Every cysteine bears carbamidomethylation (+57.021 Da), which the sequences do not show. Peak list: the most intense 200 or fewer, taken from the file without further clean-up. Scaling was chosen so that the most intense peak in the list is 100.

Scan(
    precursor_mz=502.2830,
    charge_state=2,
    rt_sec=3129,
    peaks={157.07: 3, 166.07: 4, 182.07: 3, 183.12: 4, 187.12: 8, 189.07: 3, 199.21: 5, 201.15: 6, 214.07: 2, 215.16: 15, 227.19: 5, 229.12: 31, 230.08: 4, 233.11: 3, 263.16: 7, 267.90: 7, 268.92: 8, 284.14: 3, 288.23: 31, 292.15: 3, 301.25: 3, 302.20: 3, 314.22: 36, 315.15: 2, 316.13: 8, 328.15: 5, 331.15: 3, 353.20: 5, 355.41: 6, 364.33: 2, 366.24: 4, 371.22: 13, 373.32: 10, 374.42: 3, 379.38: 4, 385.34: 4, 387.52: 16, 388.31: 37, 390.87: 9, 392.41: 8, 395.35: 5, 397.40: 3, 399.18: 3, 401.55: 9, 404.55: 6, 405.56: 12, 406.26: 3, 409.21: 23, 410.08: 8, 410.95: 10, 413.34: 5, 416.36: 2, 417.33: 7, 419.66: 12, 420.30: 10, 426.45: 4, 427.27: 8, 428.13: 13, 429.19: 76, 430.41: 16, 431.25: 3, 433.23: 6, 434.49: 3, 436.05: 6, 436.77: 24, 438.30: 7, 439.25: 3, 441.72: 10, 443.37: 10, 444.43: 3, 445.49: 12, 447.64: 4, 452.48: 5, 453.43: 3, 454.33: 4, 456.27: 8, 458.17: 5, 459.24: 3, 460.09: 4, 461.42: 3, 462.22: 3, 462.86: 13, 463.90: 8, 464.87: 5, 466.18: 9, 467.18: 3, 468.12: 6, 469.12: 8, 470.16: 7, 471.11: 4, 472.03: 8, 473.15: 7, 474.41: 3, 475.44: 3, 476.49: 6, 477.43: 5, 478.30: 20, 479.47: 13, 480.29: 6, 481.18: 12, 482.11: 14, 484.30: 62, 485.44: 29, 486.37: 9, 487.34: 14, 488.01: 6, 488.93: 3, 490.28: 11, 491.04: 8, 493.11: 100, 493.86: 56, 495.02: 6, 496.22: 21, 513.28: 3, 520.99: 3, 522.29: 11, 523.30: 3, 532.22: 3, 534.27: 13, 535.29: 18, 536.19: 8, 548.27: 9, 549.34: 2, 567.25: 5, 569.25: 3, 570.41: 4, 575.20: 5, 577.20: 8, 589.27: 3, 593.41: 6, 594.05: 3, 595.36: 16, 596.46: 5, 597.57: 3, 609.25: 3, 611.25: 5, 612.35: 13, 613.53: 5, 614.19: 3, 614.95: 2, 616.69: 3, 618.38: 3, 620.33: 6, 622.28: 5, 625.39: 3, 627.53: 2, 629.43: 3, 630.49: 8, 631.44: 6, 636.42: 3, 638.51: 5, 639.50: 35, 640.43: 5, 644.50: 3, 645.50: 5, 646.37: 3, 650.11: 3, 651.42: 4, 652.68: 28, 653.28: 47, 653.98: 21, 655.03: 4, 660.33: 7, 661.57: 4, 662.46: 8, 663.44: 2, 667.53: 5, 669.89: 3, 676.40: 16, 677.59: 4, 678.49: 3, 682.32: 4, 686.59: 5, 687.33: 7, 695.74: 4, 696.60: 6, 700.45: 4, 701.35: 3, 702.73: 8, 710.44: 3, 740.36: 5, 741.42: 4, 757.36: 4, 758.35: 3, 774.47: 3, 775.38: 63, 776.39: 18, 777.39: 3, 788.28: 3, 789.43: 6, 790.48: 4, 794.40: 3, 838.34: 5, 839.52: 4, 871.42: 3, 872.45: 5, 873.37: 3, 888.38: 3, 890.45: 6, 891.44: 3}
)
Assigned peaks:
y2 or b2: 229.12
b3: 328.15
y6^2+ or b6^2+: 388.31
b4: 456.27
precursor-H2O^2+: 493.11
y4: 548.27
y4 isotope: 549.34
b5-NH3: 595.36
b5-NH3 isotope: 596.46
b5: 612.35
b5 isotope: 613.53
y5: 676.40
y5 isotope: 677.59
y6: 775.38
y6 isotope: 776.39
y7: 890.45
y7 isotope: 891.44
Proposed peptide: LDVQRYPL
Certainty: 99%
Lower-ranked matches: none
Explained intensity: 19%
Protein: Beta-1,4-galactosyltransferase 1 (B4GALT1, P15291)
Residues: 379-386
Taxon: Homo sapiens
Measured neutral mass: 1002.551 Da
Residues whose order the peaks leave open: Y6-L8

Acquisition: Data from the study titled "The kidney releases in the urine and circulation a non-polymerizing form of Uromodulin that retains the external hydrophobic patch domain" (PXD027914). Sample from Homo sapiens. Recorded for this sample: method: Orbitrap Fusion Lumos, chymotrypsin digest, CID. Digestion was done with chymotrypsin. How were the ions fragmented? By CID. MS2 resolution: low (0.5 m/z tolerance).